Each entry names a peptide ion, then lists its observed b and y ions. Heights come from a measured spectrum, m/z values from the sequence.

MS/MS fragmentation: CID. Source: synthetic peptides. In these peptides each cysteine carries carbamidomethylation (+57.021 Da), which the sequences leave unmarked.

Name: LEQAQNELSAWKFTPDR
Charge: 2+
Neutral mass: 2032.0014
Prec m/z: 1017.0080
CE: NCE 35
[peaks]
290.146 ... 6 = y2
371.193 ... 52 = b3
387.199 ... 384 = y3
442.230 ... 67 = b4
488.246 ... 557 = y4
554.283 ... 116 = y9 2+
570.288 ... 47 = b5
610.825 ... 13 = y10 2+
635.315 ... 734 = y5
675.346 ... 8 = y11 2+
684.331 ... 63 = b6
732.367 ... 55 = y12 2+
763.410 ... 887 = y6
773.388 ... 10 = b13 2+
796.397 ... 193 = y13 2+
813.374 ... 125 = b7
831.915 ... 362 = y14 2+
872.439 ... 10 = b15 2+
895.945 ... 652 = y15 2+
926.458 ... 114 = b8
929.952 ... 7 = b16 2+
949.489 ... 716 = y7
960.466 ... 174 = y16 2+
1020.526 ... 71 = y8
1084.527 ... 107 = b10
1107.558 ... 1000 = y9
1220.642 ... 709 = y10
1270.606 ... 194 = b11
1349.685 ... 325 = y11
1398.701 ... 58 = b12
1463.728 ... 489 = y12
1545.770 ... 373 = b13
1591.786 ... 140 = y13
1646.817 ... 330 = b14
1662.823 ... 116 = y14
1743.870 ... 3 = b15
1790.882 ... 17 = y15
1858.897 ... 236 = b16
1919.925 ... 1 = y16
$$$$

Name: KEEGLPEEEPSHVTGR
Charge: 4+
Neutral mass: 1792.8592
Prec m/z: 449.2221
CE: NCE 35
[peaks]
167.098 ... 1 = y3 2+
175.119 ... 1 = y1
194.097 ... 1 = b3 2+
216.632 ... 1 = y4 2+
219.454 ... 1 = y6 3+
232.140 ... 1 = y2
251.805 ... 4 = y7 3+
258.145 ... 3 = b2
279.150 ... 12 = b5 2+
285.161 ... 1 = y5 2+
294.819 ... 1 = y8 3+
327.676 ... 16 = b6 2+
328.677 ... 1 = y6 2+
333.188 ... 2 = y3
337.833 ... 7 = y9 3+
377.204 ... 48 = y7 2+
392.198 ... 24 = b7 2+
413.198 ... 1000 = y11 3+
441.725 ... 15 = y8 2+
444.209 ... 2 = b4
456.719 ... 4 = b8 2+
469.900 ... 1 = y13 3+
521.240 ... 21 = b9 2+
521.583 ... 21 = b14 3+
540.590 ... 4 = b15 3+
555.929 ... 2 = y15 3+
557.293 ... 295 = b5
569.315 ... 1 = y5
569.767 ... 1 = b10 2+
570.768 ... 53 = y10 2+
613.283 ... 1 = b11 2+
619.294 ... 155 = y11 2+
654.346 ... 1 = b6
656.347 ... 1 = y6
681.812 ... 1 = b12 2+
704.347 ... 1 = y13 2+
731.346 ... 1 = b13 2+
753.400 ... 1 = y7
781.870 ... 1 = b14 2+
783.388 ... 6 = b7
810.381 ... 1 = b15 2+
882.443 ... 1 = y8
912.431 ... 1 = b8
1011.485 ... 1 = y9
1041.474 ... 1 = b9
$$$$

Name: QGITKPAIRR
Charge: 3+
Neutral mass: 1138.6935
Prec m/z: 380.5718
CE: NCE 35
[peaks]
166.114 ... 6 = y2 2+
175.119 ... 320 = y1
186.087 ... 22 = b2
222.656 ... 18 = y3 2+
258.174 ... 19 = y4 2+
264.661 ... 10 = b5 2+
299.171 ... 70 = b3
306.701 ... 1000 = y5 2+
313.187 ... 53 = b6 2+
331.220 ... 51 = y2
370.748 ... 353 = y6 2+
400.219 ... 24 = b4
405.248 ... 15 = b8 2+
421.272 ... 850 = y7 2+
444.304 ... 59 = y3
477.814 ... 890 = y8 2+
483.298 ... 150 = b9 2+
506.325 ... 177 = y9 2+
515.341 ... 45 = y4
528.314 ... 30 = b5
612.394 ... 69 = y5
625.367 ... 3 = b6
696.404 ... 1 = b7
740.489 ... 6 = y6
809.488 ... 2 = b8
$$$$

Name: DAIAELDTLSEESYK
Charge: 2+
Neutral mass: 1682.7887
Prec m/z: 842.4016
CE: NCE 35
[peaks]
300.155 ... 72 = b3
310.176 ... 36 = y2
371.193 ... 64 = b4
397.208 ... 154 = y3
428.208 ... 1 = y7 2+
500.235 ... 160 = b5
526.251 ... 238 = y4
536.246 ... 1 = y9 2+
592.788 ... 5 = y10 2+
613.319 ... 230 = b6
655.293 ... 299 = y5
657.309 ... 11 = y11 2+
692.828 ... 74 = y12 2+
728.346 ... 135 = b7
742.325 ... 1000 = y6
749.370 ... 151 = y13 2+
784.888 ... 16 = y14 2+
829.394 ... 83 = b8
855.409 ... 224 = y7
942.478 ... 493 = b9
956.457 ... 282 = y8
1029.510 ... 180 = b10
1071.484 ... 662 = y9
1158.552 ... 51 = b11
1184.568 ... 384 = y10
1287.595 ... 169 = b12
1313.611 ... 217 = y11
1374.627 ... 72 = b13
1384.648 ... 256 = y12
1497.732 ... 3 = y13
1537.690 ... 35 = b14
$$$$

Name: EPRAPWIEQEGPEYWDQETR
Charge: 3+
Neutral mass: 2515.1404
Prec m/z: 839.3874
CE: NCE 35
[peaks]
267.138 ... 2 = y4 2+
276.150 ... 105 = b5 2+
276.167 ... 105 = y2
369.190 ... 39 = b6 2+
383.204 ... 12 = b3
405.209 ... 95 = y3
417.691 ... 22 = y6 2+
454.241 ... 27 = b4
490.253 ... 30 = b8 2+
499.222 ... 63 = y7 2+
533.268 ... 449 = y4
551.294 ... 7 = b5
554.283 ... 82 = b9 2+
563.744 ... 9 = y8 2+
612.270 ... 1000 = y9 2+
618.804 ... 148 = b10 2+
640.781 ... 772 = y10 2+
647.315 ... 207 = b11 2+
648.295 ... 596 = y5
695.841 ... 48 = b12 2+
705.302 ... 131 = y11 2+
737.373 ... 73 = b6
760.362 ... 274 = b13 2+
769.331 ... 280 = y12 2+
833.853 ... 27 = y13 2+
834.374 ... 56 = y6
850.457 ... 162 = b7
890.395 ... 109 = y14 2+
934.934 ... 401 = b15 2+
979.500 ... 168 = b8
983.434 ... 41 = y15 2+
992.447 ... 95 = b16 2+
997.437 ... 447 = y7
1031.961 ... 148 = y16 2+
1056.477 ... 112 = b17 2+
1067.479 ... 58 = y17 2+
1107.558 ... 110 = b9
1120.998 ... 123 = b18 2+
1126.480 ... 51 = y8
1145.530 ... 5 = y18 2+
1171.522 ... 102 = b19 2+
1194.056 ... 24 = y19 2+
1223.533 ... 497 = y9
1236.601 ... 201 = b10
1280.554 ... 498 = y10
1293.622 ... 160 = b11
1390.675 ... 4 = b12
1409.597 ... 116 = y11
1519.718 ... 12 = b13
1537.655 ... 26 = y12
1666.698 ... 31 = y13
1682.781 ... 2 = b14
1779.782 ... 1 = y14
1965.861 ... 1 = y15
$$$$

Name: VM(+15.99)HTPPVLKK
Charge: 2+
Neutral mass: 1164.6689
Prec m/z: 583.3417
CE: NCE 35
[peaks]
247.111 ... 76 = b2
275.208 ... 76 = y2
340.165 ... 15 = b6 2+
341.237 ... 31 = y6 2+
384.170 ... 88 = b3
388.292 ... 66 = y3
389.699 ... 5 = b7 2+
391.760 ... 27 = y7 2+
446.241 ... 16 = b8 2+
460.290 ... 752 = y8 2+
485.218 ... 471 = b4
487.360 ... 57 = y4
510.289 ... 93 = b9 2+
533.807 ... 501 = y9 2+
679.323 ... 13 = b6
681.466 ... 1000 = y6
778.392 ... 103 = b7
782.513 ... 324 = y7
891.476 ... 242 = b8
919.572 ... 474 = y8
1019.571 ... 180 = b9
1066.608 ... 2 = y9
$$$$

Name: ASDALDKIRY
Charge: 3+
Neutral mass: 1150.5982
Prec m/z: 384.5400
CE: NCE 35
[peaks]
159.076 ... 81 = b2
182.081 ... 2 = y1
226.137 ... 2 = y3 2+
274.103 ... 6 = b3
290.184 ... 16 = y4 2+
338.182 ... 6 = y2
345.140 ... 5 = b4
347.698 ... 10 = y5 2+
351.177 ... 1 = b7 2+
404.240 ... 27 = y6 2+
407.719 ... 1 = b8 2+
439.758 ... 86 = y7 2+
451.266 ... 12 = y3
458.225 ... 2 = b5
497.272 ... 1000 = y8 2+
540.788 ... 833 = y9 2+
573.251 ... 2 = b6
579.361 ... 5 = y4
694.388 ... 3 = y5
701.346 ... 1 = b7
807.472 ... 1 = y6
$$$$

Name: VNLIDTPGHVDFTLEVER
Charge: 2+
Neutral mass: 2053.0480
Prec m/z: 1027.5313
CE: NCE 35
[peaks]
304.162 ... 14 = y2
327.203 ... 68 = b3
403.230 ... 53 = y3
440.287 ... 28 = b4
474.251 ... 27 = b9 2+
532.273 ... 62 = y4
554.288 ... 8 = y9 2+
555.314 ... 33 = b5
581.299 ... 7 = b11 2+
622.817 ... 39 = y10 2+
645.357 ... 61 = y5
651.328 ... 24 = y11 2+
656.361 ... 67 = b6
699.854 ... 170 = y12 2+
705.357 ... 12 = b13 2+
746.404 ... 98 = y6
750.378 ... 333 = y13 2+
753.414 ... 12 = b7
807.892 ... 75 = y14 2+
810.436 ... 24 = b8
826.420 ... 14 = b15 2+
864.434 ... 141 = y15 2+
893.473 ... 271 = y7
920.976 ... 92 = y16 2+
940.475 ... 12 = b17 2+
947.495 ... 122 = b9
977.997 ... 59 = y17 2+
1008.500 ... 278 = y8
1046.563 ... 77 = b10
1107.568 ... 227 = y9
1161.590 ... 110 = b11
1244.627 ... 92 = y10
1301.648 ... 128 = y11
1308.658 ... 39 = b12
1398.701 ... 1000 = y12
1409.706 ... 21 = b13
1499.749 ... 180 = y13
1522.790 ... 25 = b14
1614.776 ... 200 = y14
1651.833 ... 47 = b15
1727.860 ... 27 = y15
1750.901 ... 22 = b16
1840.944 ... 1 = y16
1879.944 ... 40 = b17
$$$$

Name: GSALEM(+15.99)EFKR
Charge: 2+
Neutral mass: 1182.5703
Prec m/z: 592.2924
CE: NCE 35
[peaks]
175.119 ... 132 = y1
216.098 ... 126 = b3
303.214 ... 148 = y2
329.182 ... 123 = b4
363.684 ... 57 = y5 2+
428.205 ... 141 = y6 2+
450.282 ... 326 = y3
458.225 ... 98 = b5
484.747 ... 685 = y7 2+
505.237 ... 10 = b9 2+
520.266 ... 915 = y8 2+
563.782 ... 197 = y9 2+
579.325 ... 295 = y4
605.260 ... 31 = b6
726.360 ... 753 = y5
734.303 ... 83 = b7
855.403 ... 1000 = y6
881.371 ... 118 = b8
968.487 ... 261 = y7
1009.466 ... 74 = b9
1039.524 ... 54 = y8
1126.556 ... 1 = y9
$$$$